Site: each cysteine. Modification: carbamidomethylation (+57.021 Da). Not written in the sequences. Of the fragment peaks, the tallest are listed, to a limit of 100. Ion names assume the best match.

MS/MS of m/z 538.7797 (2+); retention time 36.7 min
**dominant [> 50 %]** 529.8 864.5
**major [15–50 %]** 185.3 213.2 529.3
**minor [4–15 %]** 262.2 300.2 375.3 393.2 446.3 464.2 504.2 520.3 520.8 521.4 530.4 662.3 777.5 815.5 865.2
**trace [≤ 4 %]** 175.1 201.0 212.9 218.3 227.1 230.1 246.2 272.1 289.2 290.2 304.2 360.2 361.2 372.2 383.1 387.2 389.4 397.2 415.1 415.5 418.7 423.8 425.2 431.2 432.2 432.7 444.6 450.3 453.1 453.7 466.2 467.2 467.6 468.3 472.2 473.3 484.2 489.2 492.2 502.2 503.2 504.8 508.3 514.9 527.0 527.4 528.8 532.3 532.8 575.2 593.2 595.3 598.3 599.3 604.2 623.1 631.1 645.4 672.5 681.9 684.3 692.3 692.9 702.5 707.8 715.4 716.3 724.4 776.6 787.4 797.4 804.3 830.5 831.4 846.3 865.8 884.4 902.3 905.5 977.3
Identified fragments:
175.1,y1
185.3,a2
213.2,b2
262.2,y2
272.1,a3
300.2,b3
375.3,y3
415.1,b4
446.3,y4
484.2,b5-H2O
529.8,prec-H2O(2+)
662.3,y6
684.3,b7-H2O
702.5,b7
777.5,y7
815.5,b8
864.5,y8
Best candidate: VLSDSEAISR
P(correct): 0.99
Other possibilities: none close
Calculated mass: 1075.5510 Da
Precursor error: -5.7 ppm
Explained intensity: 58%
Backbone bonds with an ion: 7 of 9
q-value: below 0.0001
Protein's organism: Prymnesium parvum
Observed mass: 1075.545 Da
Residues whose order the peaks leave open: V1-L2, S5-E6

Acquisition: Taxonomy: Prymnesium parvum. Experimental condition: strain: 12B1; material: lyophilized cell pellet; extract: tryptic peptides (urea/SDS lysate). Proteins were proteolysed with trypsin. Acquisition details: instrument Orbitrap Fusion, fragmentation CID. Expect fragment mass errors of up to 0.5 m/z.